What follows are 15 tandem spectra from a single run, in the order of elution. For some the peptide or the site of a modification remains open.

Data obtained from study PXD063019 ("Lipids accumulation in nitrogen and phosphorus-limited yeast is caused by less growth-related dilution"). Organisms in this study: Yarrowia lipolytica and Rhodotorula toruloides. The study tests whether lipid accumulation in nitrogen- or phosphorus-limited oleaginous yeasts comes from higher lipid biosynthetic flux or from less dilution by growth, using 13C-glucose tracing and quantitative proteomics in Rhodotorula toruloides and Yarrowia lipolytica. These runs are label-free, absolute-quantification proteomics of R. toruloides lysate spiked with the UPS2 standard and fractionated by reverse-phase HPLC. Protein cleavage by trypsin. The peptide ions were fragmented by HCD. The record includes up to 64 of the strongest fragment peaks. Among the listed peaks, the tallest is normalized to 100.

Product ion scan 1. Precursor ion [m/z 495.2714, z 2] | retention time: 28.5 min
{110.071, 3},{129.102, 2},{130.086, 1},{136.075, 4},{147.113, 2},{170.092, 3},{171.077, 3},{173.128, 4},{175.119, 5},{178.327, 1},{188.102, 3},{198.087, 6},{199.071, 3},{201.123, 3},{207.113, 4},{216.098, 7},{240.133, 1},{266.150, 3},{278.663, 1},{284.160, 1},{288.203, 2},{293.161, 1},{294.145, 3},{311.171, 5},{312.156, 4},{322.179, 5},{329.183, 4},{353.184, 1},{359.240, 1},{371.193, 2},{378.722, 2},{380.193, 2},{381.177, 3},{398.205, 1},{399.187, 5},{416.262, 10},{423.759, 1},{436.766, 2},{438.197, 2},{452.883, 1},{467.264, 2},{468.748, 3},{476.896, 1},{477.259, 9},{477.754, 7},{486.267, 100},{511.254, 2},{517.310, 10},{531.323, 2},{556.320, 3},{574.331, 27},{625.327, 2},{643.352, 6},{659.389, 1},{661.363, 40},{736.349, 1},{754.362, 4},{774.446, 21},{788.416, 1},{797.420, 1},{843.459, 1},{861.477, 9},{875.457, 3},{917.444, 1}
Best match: QSLSGTGALR (confidence 99%)
Formula: C40H72N14O15 | Intensity explained: 77% | Neutral mass: 988.528 Da
Peak annotations: int SL-CO at 173.128, y1 at 175.119, a2 at 188.102, b2-H2O at 198.087, b2-NH3 at 199.071, int SL at 201.123, b2 at 216.098, y6-H2O²⁺ at 278.663, y2 at 288.203, b3-H2O at 311.171, b3-NH3 at 312.156, y7-H2O²⁺ at 322.179, b3 at 329.183, y3 at 359.240, y8-H2O²⁺ at 378.722, b4-H2O at 398.205, b4-NH3 at 399.187, y4 at 416.262, precursor-H2O²⁺ at 486.267, y5 at 517.310, y6-H2O at 556.320, y6 at 574.331, y7-H2O at 643.352, y7 at 661.363, y8 at 774.446, b9-H2O at 797.420, y9 at 861.477

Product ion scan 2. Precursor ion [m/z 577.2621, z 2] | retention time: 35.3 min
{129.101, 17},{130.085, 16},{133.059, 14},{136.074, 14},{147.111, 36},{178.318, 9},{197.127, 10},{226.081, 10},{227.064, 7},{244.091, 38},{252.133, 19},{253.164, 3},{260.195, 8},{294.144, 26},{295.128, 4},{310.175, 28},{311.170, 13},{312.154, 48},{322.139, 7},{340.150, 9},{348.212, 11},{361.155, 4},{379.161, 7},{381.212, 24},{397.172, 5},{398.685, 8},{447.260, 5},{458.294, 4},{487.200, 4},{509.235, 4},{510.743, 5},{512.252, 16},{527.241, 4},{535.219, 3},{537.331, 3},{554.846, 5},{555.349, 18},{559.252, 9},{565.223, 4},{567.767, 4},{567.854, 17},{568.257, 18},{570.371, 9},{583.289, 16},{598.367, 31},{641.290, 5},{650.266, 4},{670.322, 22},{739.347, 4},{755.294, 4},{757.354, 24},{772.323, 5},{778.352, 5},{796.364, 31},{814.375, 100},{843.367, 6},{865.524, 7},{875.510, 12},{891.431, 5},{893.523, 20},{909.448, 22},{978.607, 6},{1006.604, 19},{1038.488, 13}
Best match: unassigned
Neutral mass: 1152.510 Da

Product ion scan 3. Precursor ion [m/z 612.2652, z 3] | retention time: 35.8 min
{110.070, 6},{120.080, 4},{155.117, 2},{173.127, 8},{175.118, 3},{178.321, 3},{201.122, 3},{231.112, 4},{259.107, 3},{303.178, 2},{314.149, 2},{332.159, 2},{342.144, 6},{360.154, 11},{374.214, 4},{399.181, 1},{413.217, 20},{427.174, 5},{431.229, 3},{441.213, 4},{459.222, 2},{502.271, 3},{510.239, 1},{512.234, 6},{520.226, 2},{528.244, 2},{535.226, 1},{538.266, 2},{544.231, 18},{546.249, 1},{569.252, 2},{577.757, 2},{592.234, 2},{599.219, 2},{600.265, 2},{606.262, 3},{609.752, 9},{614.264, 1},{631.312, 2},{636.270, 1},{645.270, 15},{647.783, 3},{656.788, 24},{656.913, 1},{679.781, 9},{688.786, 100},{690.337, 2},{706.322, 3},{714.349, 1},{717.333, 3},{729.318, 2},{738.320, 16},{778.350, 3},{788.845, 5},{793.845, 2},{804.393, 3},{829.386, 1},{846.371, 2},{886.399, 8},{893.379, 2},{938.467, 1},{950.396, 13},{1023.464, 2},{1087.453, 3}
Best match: (pyro)-EFTVSAMHGDM(ox)EQAQR (confidence 70%); else something else (confidence 30%)
Neutral mass: 1833.774 Da
Peak annotations: imm(H) at 110.070, imm(F) at 120.080, int TV-CO at 173.127, y1 at 175.118, int TV at 201.122, a2 at 231.112, b2 at 259.107, y2 at 303.178, a3 at 332.159, b3-H2O at 342.144, b3 at 360.154, y3 at 374.214, int SAMH at 427.174, a4 at 431.229, b4-H2O at 441.213, b4 at 459.222, y4 at 502.271, y9-CH4SO²⁺ at 512.234, b5-H2O at 528.244, y9-H2O²⁺ at 535.226, y9²⁺ at 544.231, b5 at 546.249, precursor-H2O³⁺ at 606.262, y10²⁺ at 609.752, y5 at 631.312, y11-H2O²⁺ at 636.270, y11²⁺ at 645.270, y12-CH4SO²⁺ at 656.788, y12-H2O²⁺ at 679.781, y12²⁺ at 688.786, y13-CH4SO²⁺ at 706.322, y6-CH4SO at 714.349, y13-H2O²⁺ at 729.318, y13²⁺ at 738.320, y6 at 778.350, y14²⁺ at 788.845, y8-CH4SO at 886.399, y7 at 893.379, y8 at 950.396, y9 at 1087.453

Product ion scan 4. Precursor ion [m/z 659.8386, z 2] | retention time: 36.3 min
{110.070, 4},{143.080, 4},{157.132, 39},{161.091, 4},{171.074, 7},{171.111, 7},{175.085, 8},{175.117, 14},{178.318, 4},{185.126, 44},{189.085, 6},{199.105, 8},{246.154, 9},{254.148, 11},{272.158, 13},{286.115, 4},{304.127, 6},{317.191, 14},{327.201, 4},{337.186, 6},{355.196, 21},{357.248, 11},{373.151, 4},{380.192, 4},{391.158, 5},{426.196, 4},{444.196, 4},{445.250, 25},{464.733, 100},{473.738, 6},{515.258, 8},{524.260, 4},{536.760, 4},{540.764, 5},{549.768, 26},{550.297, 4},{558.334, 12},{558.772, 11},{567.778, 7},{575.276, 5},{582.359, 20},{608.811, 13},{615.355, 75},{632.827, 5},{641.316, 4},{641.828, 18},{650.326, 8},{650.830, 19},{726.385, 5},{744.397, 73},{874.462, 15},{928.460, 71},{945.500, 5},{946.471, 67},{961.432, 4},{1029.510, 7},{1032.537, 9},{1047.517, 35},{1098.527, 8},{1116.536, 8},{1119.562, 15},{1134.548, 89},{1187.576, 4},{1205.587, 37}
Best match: IASTW(ox)EGIQAAR (confidence 90%)
Formula: C57H91N17O19 | Intensity explained: 80% | Neutral mass: 1317.663 Da
Peak annotations: int AA at 143.080, a2 at 157.132, int ST-CO at 161.091, int ST-H2O at 171.074, int GI at 171.111, y1 at 175.117, b2 at 185.126, int ST at 189.085, y2 at 246.154, b3-H2O at 254.148, b3 at 272.158, int TW(ox)-H2O at 286.115, int TW(ox) at 304.127, y3 at 317.191, b4-H2O at 355.196, int STW(ox)-H2O at 373.151, int STW(ox) at 391.158, y4 at 445.250, y8-H2O²⁺ at 464.733, y8²⁺ at 473.738, y9-H2O²⁺ at 515.258, y9²⁺ at 524.260, y5 at 558.334, y10-H2O²⁺ at 558.772, y10²⁺ at 567.778, b5 at 575.276, y6 at 615.355, precursor-H2O²⁺ at 650.830, y7-H2O at 726.385, y7 at 744.397, y8-H2O at 928.460, y8 at 946.471, y9-H2O at 1029.510, y9 at 1047.517, y10-H2O at 1116.536, y10 at 1134.548, y11-H2O at 1187.576, y11 at 1205.587

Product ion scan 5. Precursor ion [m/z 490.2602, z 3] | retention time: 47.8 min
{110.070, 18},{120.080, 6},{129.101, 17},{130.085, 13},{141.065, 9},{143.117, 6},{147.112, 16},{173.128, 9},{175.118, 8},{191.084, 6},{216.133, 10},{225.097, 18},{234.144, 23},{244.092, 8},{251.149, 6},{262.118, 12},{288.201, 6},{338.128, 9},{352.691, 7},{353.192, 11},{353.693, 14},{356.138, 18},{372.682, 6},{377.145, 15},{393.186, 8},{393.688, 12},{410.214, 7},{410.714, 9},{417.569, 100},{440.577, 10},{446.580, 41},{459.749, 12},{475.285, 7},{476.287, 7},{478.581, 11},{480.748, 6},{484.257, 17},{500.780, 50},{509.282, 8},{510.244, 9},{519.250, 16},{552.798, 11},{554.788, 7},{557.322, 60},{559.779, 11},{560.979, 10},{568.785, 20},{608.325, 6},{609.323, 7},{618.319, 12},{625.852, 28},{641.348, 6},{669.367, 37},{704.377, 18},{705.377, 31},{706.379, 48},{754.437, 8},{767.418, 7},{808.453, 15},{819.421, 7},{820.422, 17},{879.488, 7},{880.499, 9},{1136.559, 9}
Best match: MSHLGRPNGSVVSK (confidence 99%)
Formula: C61H105N21O19S | Intensity explained: 54% | Taxon: Rhodotorula toruloides | Neutral mass: 1467.759 Da
Peak annotations: imm(H) at 110.070, y1-H2O at 129.101, y1-NH3 at 130.085, y1 at 147.112, a2 at 191.084, y2-H2O at 216.133, y2 at 234.144, b3-H2O at 338.128, b3 at 356.138, y12³⁺ at 417.569, y13³⁺ at 446.580, precursor-H2O³⁺ at 484.257, y10²⁺ at 500.780, b10-H2O²⁺ at 510.244, b10²⁺ at 519.250, y11²⁺ at 557.322, b11-H2O²⁺ at 559.779, b11²⁺ at 568.785, b12²⁺ at 618.319, y12²⁺ at 625.852, y13²⁺ at 669.367, b11 at 1136.559

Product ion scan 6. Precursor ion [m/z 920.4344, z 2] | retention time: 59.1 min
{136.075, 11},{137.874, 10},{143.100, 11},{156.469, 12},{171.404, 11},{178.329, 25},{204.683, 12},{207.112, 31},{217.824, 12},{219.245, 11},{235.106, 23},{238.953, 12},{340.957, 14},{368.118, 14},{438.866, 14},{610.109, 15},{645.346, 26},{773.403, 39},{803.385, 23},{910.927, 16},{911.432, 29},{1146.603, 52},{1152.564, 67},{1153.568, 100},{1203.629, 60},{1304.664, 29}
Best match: SFEGDTGPYLQYAHVR (confidence 90%)
Formula: C83H118N22O26 | Intensity explained: 48% | Neutral mass: 1838.854 Da
Peak annotations: imm(Y) at 136.075, a2 at 207.112, b2 at 235.106, y5 at 645.346, y6 at 773.403, y14²⁺ at 803.385, precursor-H2O²⁺ at 911.432, y9 at 1146.603, y10 at 1203.629, y11 at 1304.664

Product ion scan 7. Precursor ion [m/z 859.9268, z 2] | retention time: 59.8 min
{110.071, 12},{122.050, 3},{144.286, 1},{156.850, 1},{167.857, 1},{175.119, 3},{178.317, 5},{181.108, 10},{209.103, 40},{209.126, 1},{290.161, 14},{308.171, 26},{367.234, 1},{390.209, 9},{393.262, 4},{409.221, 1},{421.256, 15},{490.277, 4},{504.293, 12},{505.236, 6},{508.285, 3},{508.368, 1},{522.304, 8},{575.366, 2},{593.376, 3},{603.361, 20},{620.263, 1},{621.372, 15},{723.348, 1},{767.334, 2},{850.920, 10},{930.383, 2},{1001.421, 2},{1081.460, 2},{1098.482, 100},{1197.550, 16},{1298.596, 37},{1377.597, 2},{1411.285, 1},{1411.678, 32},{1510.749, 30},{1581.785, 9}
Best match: HAVITVPAYFN(deam)DSQR (confidence 99%)
Formula: C77H115N21O24 | Intensity explained: 94% | Neutral mass: 1717.839 Da
Peak annotations: imm(H) at 110.071, y1 at 175.119, a2 at 181.108, b2 at 209.103, b3-H2O at 290.161, b3 at 308.171, y3 at 390.209, a4 at 393.262, b4 at 421.256, b5-H2O at 504.293, y4 at 505.236, b5 at 522.304, a6 at 593.376, b6-H2O at 603.361, y5 at 620.263, b6 at 621.372, y6 at 767.334, precursor-H2O²⁺ at 850.920, y7 at 930.383, y8 at 1001.421, y9-NH3 at 1081.460, y9 at 1098.482, y10 at 1197.550, y11 at 1298.596, y12 at 1411.678, y13 at 1510.749, y14 at 1581.785

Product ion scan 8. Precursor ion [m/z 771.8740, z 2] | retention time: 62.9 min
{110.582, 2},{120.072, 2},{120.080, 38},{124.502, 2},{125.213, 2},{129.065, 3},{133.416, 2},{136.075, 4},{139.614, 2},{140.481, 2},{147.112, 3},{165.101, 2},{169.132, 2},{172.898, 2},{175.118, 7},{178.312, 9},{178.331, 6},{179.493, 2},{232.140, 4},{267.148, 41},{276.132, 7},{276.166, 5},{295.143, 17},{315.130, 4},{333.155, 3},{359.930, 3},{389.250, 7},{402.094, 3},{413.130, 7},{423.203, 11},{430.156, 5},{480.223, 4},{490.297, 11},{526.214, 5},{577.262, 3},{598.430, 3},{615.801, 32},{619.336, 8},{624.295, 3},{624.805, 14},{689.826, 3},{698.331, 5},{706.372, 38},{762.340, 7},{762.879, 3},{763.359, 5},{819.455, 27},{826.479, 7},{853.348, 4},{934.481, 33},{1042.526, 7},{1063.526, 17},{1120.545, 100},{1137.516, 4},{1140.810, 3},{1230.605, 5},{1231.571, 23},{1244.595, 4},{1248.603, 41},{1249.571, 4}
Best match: FFQGEDLSETLTR (confidence 99%)
Formula: C68H103N17O24 | Intensity explained: 80% | Neutral mass: 1541.733 Da
Peak annotations: imm(F) at 120.080, y1 at 175.118, a2 at 267.148, int FQ at 276.132, y2 at 276.166, b2 at 295.143, int QGE at 315.130, int FQG at 333.155, y3 at 389.250, b3 at 423.203, int QGED at 430.156, b4 at 480.223, y4 at 490.297, y11-H2O²⁺ at 615.801, y5 at 619.336, y11²⁺ at 624.805, y12-NH3²⁺ at 689.826, y6 at 706.372, precursor-NH3²⁺ at 763.359, y7 at 819.455, y8 at 934.481, y9 at 1063.526, y10 at 1120.545, y11-NH3 at 1231.571, y11 at 1248.603, b11-H2O at 1249.571

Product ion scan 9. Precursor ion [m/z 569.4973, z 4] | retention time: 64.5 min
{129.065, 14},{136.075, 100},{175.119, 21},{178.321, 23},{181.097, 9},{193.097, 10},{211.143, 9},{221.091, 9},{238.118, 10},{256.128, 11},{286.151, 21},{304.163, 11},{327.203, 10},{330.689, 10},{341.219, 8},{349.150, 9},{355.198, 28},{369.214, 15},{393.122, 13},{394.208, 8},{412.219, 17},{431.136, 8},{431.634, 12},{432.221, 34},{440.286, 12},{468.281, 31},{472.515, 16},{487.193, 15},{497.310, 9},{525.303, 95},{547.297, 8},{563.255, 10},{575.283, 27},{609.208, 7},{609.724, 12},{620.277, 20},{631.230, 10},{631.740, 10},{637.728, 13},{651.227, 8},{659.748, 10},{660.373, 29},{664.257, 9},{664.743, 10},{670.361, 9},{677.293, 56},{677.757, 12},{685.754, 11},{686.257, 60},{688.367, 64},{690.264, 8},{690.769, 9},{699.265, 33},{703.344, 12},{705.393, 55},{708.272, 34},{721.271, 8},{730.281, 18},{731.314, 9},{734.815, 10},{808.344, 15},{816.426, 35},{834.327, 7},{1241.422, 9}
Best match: IPSAVGYQPTLATDMGGMQER with an iron(III) ion in place of three protons (+52.911 Da) (unlocalised) (confidence 90%)
Neutral mass: 2273.960 Da
Peak annotations: imm(Y) at 136.075, y1 at 175.119, int GY-CO at 193.097, b2 at 211.143, int GY at 221.091, int PSA-H2O at 238.118, int PSA at 256.128, y2-H2O at 286.151, y2 at 304.163, a4 at 341.219, int GYQ at 349.150, int PSAV at 355.198, b4 at 369.214, int PSAVG at 412.219, y3 at 432.221, a5 at 440.286, b5 at 468.281, a6 at 497.310, b6 at 525.303, int PSAVGY at 575.283, y5 at 620.277, y11²⁺ at 631.230, a7 at 660.373, b7-H2O at 670.361, b7 at 688.367, y13-H2O²⁺ at 721.271, y13²⁺ at 730.281, y7 at 808.344, b8 at 816.426

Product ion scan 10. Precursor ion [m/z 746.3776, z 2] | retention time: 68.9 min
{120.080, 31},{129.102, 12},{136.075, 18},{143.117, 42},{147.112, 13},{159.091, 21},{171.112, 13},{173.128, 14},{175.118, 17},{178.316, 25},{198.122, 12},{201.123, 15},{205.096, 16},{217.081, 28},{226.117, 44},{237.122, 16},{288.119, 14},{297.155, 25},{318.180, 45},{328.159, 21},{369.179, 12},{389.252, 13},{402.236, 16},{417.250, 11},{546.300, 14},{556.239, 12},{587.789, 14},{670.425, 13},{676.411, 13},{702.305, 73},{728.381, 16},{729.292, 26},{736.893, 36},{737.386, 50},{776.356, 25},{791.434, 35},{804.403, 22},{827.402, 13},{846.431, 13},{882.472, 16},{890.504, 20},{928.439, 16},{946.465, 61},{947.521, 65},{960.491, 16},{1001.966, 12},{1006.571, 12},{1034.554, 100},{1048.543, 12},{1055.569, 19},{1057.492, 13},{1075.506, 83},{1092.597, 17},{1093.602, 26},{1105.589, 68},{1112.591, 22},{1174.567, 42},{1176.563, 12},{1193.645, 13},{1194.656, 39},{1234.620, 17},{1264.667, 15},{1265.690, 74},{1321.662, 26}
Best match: FGIVEGLM(ox)TTVHAT (confidence 90%)
Formula: C66H106N16O21S | Intensity explained: 23% | Neutral mass: 1490.741 Da
Peak annotations: imm(F) at 120.080, b2 at 205.096, b3 at 318.180, y3 at 328.159, a4 at 389.252, b4 at 417.250, y11²⁺ at 587.789, y7 at 776.356, y9-H2O at 928.439, y9 at 946.465, y10-H2O at 1057.492, y10 at 1075.506, y11 at 1174.567

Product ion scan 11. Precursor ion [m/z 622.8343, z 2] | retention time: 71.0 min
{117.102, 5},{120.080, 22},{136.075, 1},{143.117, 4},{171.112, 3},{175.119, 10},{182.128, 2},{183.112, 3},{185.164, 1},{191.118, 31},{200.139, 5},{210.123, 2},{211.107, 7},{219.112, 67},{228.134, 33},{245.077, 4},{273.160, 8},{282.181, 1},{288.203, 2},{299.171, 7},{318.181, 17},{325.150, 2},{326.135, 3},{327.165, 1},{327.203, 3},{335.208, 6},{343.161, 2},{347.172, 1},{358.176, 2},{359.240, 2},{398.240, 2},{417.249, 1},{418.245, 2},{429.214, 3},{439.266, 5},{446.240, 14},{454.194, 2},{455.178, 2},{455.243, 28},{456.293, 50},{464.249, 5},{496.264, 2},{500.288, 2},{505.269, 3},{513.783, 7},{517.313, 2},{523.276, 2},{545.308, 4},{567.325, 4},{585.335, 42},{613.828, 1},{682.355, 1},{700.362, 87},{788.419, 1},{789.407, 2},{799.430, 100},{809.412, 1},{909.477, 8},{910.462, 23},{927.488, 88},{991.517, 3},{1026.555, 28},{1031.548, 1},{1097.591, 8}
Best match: FAVQVDEPAIR (confidence 99%)
Formula: C56H89N15O17 | Intensity explained: 92% | Neutral mass: 1243.654 Da
Peak annotations: imm(F) at 120.080, int AV-CO at 143.117, int AV at 171.112, y1 at 175.119, a2 at 191.118, int VQ-CO at 200.139, b2 at 219.112, int VQ at 228.134, int DE at 245.077, int PAI at 282.181, y2 at 288.203, int AVQ at 299.171, b3 at 318.181, int VQV at 327.203, int QVD at 343.161, y3 at 359.240, int AVQV at 398.240, a4 at 418.245, b4-NH3 at 429.214, y4-NH3 at 439.266, b4 at 446.240, y8-H2O²⁺ at 455.243, y4 at 456.293, y8²⁺ at 464.249, y9-NH3²⁺ at 505.269, y9²⁺ at 513.783, a5 at 517.313, b5 at 545.308, y5-H2O at 567.325, y5 at 585.335, precursor-H2O²⁺ at 613.828, y6-H2O at 682.355, y6 at 700.362, y7 at 799.430, y8-H2O at 909.477, y8-NH3 at 910.462, y8 at 927.488, y9 at 1026.555, y10 at 1097.591

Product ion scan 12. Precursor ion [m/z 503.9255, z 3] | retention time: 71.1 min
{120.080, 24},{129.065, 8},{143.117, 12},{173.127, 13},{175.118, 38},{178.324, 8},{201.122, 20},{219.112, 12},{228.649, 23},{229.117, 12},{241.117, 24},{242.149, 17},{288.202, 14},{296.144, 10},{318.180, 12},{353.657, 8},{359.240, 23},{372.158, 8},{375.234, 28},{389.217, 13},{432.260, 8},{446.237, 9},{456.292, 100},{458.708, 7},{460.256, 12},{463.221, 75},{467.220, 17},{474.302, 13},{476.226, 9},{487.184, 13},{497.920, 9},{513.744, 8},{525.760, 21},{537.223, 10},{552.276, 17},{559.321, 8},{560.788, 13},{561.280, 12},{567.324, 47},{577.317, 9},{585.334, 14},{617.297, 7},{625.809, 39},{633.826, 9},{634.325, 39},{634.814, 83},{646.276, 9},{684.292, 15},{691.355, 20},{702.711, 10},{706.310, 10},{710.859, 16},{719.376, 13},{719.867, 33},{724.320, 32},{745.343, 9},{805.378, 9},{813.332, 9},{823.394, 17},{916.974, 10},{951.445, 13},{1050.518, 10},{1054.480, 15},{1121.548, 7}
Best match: AGIFAVQVDEPAIR + an aluminium ion in place of three protons (+23.958 Da) (site open) (confidence 90%)
Neutral mass: 1508.755 Da
Peak annotations: imm(F) at 120.080, b2 at 129.065, y1 at 175.118, int FA at 219.112, y4²⁺ at 228.649, b3 at 242.149, y2 at 288.202, int GIF at 318.180, y6-H2O²⁺ at 353.657, y3 at 359.240, b4 at 389.217, a5 at 432.260, int FAVQ at 446.237, y4 at 456.292, b5 at 460.256, y8-H2O²⁺ at 467.220, y8²⁺ at 476.226, precursor-H2O³⁺ at 497.920, y9²⁺ at 525.760, y10-H2O²⁺ at 552.276, b6 at 559.321, y10²⁺ at 561.280, y5-H2O at 567.324, y5 at 585.334, y11-H2O²⁺ at 625.809, y11²⁺ at 634.814, y12²⁺ at 691.355, y6-H2O at 706.310, y13-H2O²⁺ at 710.859, y13²⁺ at 719.867, y6 at 724.320, y7-H2O at 805.378, y7 at 823.394, y8 at 951.445, y9 at 1050.518, b10 at 1054.480, y10 at 1121.548

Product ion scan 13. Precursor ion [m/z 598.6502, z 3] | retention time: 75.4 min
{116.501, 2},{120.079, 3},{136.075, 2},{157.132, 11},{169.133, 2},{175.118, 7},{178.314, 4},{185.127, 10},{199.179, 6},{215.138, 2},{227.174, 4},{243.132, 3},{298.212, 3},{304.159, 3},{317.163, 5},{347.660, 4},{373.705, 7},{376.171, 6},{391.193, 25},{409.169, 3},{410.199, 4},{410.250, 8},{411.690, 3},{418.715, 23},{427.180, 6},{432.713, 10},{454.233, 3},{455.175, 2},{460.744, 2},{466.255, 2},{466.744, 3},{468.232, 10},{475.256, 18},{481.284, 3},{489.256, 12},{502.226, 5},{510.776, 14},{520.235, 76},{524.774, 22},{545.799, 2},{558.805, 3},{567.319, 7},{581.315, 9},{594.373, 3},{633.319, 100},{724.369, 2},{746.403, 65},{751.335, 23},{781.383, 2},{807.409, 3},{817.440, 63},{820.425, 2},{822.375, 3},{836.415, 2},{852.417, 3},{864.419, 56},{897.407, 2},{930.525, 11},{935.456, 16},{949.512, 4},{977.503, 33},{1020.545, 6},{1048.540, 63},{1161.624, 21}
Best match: GPVREN(-nh3)DILALLESER (confidence 70%); else something else (confidence 30%)
Neutral mass: 1792.929 Da
Peak annotations: int LA-CO at 157.132, y1 at 175.118, int LA at 185.127, int IL-CO at 199.179, int LE-CO at 215.138, int IL at 227.174, int LE at 243.132, int ILA at 298.212, y2 at 304.159, y5²⁺ at 317.163, y6²⁺ at 373.705, b7²⁺ at 376.171, y3 at 391.193, b4 at 410.250, b8²⁺ at 432.713, int EN(-nh3)DI at 455.175, b9²⁺ at 489.256, y4-H2O at 502.226, y4 at 520.235, b10²⁺ at 524.774, b11²⁺ at 581.315, y5 at 633.319, y6 at 746.403, b7 at 751.335, y7 at 817.440, b8 at 864.419, y8 at 930.525, a9 at 949.512, b9 at 977.503, a10 at 1020.545, b10 at 1048.540, b11 at 1161.624

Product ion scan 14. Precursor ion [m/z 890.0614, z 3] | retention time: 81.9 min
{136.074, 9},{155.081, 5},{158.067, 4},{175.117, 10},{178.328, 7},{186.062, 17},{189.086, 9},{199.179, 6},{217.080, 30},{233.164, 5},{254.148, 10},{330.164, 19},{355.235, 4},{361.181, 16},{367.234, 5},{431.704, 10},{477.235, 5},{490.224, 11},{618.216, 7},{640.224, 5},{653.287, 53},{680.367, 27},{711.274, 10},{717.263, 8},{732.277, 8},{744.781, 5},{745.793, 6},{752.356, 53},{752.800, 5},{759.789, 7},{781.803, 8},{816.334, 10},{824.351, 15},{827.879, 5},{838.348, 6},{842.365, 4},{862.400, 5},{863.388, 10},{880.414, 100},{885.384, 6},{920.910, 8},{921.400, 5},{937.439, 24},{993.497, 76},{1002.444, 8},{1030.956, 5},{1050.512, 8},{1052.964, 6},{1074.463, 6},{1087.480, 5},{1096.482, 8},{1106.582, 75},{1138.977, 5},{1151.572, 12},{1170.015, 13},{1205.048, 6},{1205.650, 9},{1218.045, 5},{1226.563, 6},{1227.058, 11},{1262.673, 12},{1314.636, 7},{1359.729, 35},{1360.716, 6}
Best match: SEIFSTYADNQPGVLIQVYEGER + an iron(III) ion in place of three protons (+52.911 Da) (site open) (confidence 90%)
Neutral mass: 2667.162 Da
Peak annotations: imm(Y) at 136.074, int PG at 155.081, y1 at 175.117, a2 at 189.086, b2 at 217.080, int PGV at 254.148, b3 at 330.164, int LIQ at 355.235, y3 at 361.181, int PGVL at 367.234, y7-H2O²⁺ at 431.704, b4 at 477.235, y4 at 490.224, y5 at 653.287, y12²⁺ at 680.367, y6 at 752.356, y7-H2O at 862.400, y7-NH3 at 863.388, y7 at 880.414, y15²⁺ at 885.384, y16²⁺ at 920.910, y8 at 993.497, y17²⁺ at 1002.444, y18²⁺ at 1052.964, y19-H2O²⁺ at 1087.480, y19²⁺ at 1096.482, y9 at 1106.582, y20²⁺ at 1170.015, y10 at 1205.650, y21-NH3²⁺ at 1218.045, y21²⁺ at 1226.563, y21²⁺ iso1 at 1227.058, y11 at 1262.673, y12 at 1359.729

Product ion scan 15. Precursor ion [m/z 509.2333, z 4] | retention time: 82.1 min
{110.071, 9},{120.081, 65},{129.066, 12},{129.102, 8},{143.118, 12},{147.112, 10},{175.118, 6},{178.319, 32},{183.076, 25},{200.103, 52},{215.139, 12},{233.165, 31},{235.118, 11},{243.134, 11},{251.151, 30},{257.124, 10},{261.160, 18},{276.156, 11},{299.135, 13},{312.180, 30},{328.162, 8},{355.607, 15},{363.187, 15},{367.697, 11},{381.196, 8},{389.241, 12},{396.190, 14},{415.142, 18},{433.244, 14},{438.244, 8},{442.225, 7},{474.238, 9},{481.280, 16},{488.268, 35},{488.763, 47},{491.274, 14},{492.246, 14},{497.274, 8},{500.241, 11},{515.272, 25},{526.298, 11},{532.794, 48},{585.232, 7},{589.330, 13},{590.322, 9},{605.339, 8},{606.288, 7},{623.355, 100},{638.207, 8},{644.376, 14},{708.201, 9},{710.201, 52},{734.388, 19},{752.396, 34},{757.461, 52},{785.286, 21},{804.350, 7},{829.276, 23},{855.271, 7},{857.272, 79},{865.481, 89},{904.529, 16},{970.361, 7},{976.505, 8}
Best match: AGQAVDDFIAQLEPHLEK, carrying an iron(III) ion in place of three protons (+52.911 Da) at an undetermined site (confidence 90%)
Neutral mass: 2032.904 Da
Peak annotations: imm(H) at 110.071, imm(F) at 120.081, b2 at 129.066, y1-H2O at 129.102, y1 at 147.112, int QA at 200.103, int LE-CO at 215.139, int FI-CO at 233.165, int PH at 235.118, int LE at 243.134, int HL at 251.151, b3 at 257.124, int FI at 261.160, y2 at 276.156, y5²⁺ at 312.180, b4 at 328.162, y6-H2O²⁺ at 367.697, y3 at 389.241, y7²⁺ at 433.244, y8-H2O²⁺ at 488.268, y8-NH3²⁺ at 488.763, y8²⁺ at 497.274, y4 at 526.298, y9²⁺ at 532.794, y10²⁺ at 589.330, y5-H2O at 605.339, y5 at 623.355, b7 at 710.201, y6-H2O at 734.388, y6 at 752.396, y13²⁺ at 804.350, a8 at 829.276, b8 at 857.272, y7 at 865.481, b9 at 970.361, y8-NH3 at 976.505